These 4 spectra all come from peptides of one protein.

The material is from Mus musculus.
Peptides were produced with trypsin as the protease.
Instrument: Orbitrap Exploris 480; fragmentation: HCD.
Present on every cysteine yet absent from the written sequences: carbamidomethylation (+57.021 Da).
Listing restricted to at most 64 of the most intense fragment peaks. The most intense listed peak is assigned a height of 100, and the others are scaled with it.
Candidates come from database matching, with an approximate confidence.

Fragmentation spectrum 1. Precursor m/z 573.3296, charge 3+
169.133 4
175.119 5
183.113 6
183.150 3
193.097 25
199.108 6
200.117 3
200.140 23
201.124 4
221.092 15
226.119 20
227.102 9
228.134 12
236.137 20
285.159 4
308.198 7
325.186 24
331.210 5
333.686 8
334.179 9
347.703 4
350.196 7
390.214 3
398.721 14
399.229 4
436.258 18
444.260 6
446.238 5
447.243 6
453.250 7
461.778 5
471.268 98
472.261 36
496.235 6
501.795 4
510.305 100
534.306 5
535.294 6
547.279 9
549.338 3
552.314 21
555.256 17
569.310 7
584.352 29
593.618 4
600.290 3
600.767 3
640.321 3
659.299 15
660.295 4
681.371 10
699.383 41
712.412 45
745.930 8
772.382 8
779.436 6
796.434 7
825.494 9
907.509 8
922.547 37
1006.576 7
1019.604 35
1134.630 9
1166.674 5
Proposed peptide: QVPQVFPPLQIPQAR [0.99]
Ions assigned:
y1	175.119
a2	200.140
internal PQ	226.119
b2	228.134
y4 2+	236.137
internal PPL	308.198
b3	325.186
internal PPLQ	436.258
b4	453.250
y8 2+	461.778
y4	471.268
y9-NH3 2+	501.795
y9 2+	510.305
b5-H2O	534.306
b5-NH3	535.294
internal PPLQI	549.338
b5	552.314
internal PQVFP	569.310
y5	584.352
b6-H2O	681.371
b6	699.383
y6	712.412
y13 2+	745.930
b7	796.434
y7	825.494
y8	922.547
b9	1006.576
y9	1019.604
b10	1134.630
y10	1166.674

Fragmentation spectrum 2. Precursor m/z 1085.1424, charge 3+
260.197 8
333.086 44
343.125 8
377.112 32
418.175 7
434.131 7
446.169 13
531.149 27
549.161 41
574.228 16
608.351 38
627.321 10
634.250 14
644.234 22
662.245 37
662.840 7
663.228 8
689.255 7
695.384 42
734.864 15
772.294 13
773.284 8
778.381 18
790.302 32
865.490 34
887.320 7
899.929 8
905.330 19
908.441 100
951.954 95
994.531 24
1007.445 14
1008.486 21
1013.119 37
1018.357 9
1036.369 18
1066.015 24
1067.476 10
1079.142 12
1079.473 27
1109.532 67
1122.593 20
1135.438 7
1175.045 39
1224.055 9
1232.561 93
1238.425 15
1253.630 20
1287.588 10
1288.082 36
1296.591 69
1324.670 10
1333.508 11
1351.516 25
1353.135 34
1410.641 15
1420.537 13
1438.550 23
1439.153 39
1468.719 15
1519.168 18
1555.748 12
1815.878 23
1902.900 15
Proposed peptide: SECGDLQDMSDISPYSGSAMQEGLSPNHLK [0.99]
Ions assigned:
y2	260.197
internal CGD	333.086
b3	377.112
internal SAMQ	418.175
b4	434.131
internal CGDL	446.169
b5-H2O	531.149
b5	549.161
y5	608.351
y11 2+	627.321
a6	634.250
b6-H2O	644.234
b6	662.245
y12 2+	662.840
y6	695.384
y14 2+	734.864
b7-H2O	772.294
b7-NH3	773.284
y15 2+	778.381
b7	790.302
y8	865.490
b8-H2O	887.320
y17-NH3 2+	899.929
b8	905.330
y17 2+	908.441
y18 2+	951.954
y9	994.531
y19 2+	1008.486
y28 3+	1013.119
b9-H2O	1018.357
b9	1036.369
y20 2+	1066.015
parent-H2O 3+	1079.142
parent-NH3 3+	1079.473
y21 2+	1109.532
y10	1122.593
y22 2+	1175.045
y23-NH3 2+	1224.055
y23 2+	1232.561
b11	1238.425
y11	1253.630
y24-H2O 2+	1287.588
y24-NH3 2+	1288.082
y24 2+	1296.591
y12	1324.670
b12-H2O	1333.508
b12	1351.516
y25 2+	1353.135
y26 2+	1410.641
b13-H2O	1420.537
b13	1438.550
y27 2+	1439.153
y14	1468.719
y28 2+	1519.168
y15	1555.748
y17	1815.878
y18	1902.900

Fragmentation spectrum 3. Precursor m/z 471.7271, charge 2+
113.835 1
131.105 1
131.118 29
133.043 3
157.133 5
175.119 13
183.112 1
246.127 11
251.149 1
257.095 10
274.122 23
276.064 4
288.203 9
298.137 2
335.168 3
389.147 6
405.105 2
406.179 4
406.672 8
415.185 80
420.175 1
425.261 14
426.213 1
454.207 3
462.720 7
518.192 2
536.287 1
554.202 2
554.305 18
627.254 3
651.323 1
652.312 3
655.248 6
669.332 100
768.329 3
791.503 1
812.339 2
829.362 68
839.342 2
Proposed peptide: LCDEHLR [0.99]
Ions assigned:
imm C(cam)	133.043
y1	175.119
a2	246.127
internal HL	251.149
b2	274.122
internal CD	276.064
y2	288.203
y5 2+	335.168
b3	389.147
internal CDE	405.105
y6-H2O 2+	406.179
y6-NH3 2+	406.672
y6 2+	415.185
y3	425.261
parent-H2O 2+	462.720
b4	518.192
y4	554.305
a5	627.254
y5-H2O	651.323
b5	655.248
y5	669.332
b6	768.329
y6-NH3	812.339
y6	829.362

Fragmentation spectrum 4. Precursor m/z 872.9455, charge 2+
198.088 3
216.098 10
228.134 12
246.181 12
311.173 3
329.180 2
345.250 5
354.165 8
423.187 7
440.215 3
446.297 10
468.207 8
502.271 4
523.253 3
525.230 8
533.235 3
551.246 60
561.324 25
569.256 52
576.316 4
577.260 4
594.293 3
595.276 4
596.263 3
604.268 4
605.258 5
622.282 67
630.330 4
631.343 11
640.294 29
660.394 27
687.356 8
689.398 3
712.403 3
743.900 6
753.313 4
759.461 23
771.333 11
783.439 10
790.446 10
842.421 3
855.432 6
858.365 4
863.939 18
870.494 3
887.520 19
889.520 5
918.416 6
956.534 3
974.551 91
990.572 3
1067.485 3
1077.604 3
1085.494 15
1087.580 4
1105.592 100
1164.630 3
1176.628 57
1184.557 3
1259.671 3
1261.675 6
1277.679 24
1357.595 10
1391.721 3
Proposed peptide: (pyro)-QELNTAMSQVVDTVVK [0.99]
Ions assigned:
internal NT-H2O	198.088
internal NT	216.098
internal LN	228.134
y2	246.181
internal LNT-H2O	311.173
internal LNT	329.180
y3	345.250
b3	354.165
a4	440.215
y4	446.297
b4	468.207
b5-H2O	551.246
y5	561.324
b5	569.256
b6-H2O	622.282
b6	640.294
y6	660.394
y13-H2O 2+	687.356
y14-H2O 2+	743.900
y7	759.461
b7	771.333
b8	858.365
parent-H2O 2+	863.939
y8-NH3	870.494
y8	887.520
y9-H2O	956.534
y9	974.551
b10-H2O	1067.485
b10	1085.494
y10-H2O	1087.580
y10	1105.592
y11	1176.628
b11	1184.557
y12-H2O	1259.671
y12	1277.679
y13	1391.721

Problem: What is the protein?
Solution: Prospero homeobox protein 1 (Prox1, P48437).

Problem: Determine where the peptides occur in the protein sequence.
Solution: LCDEHLR (157-163), QELNTAMSQVVDTVVK (354-369), QVPQVFPPLQIPQAR (378-392), SECGDLQDMSDISPYSGSAMQEGLSPNHLK (557-586).

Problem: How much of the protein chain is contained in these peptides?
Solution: covered=68; length=737 residues; coverage=9%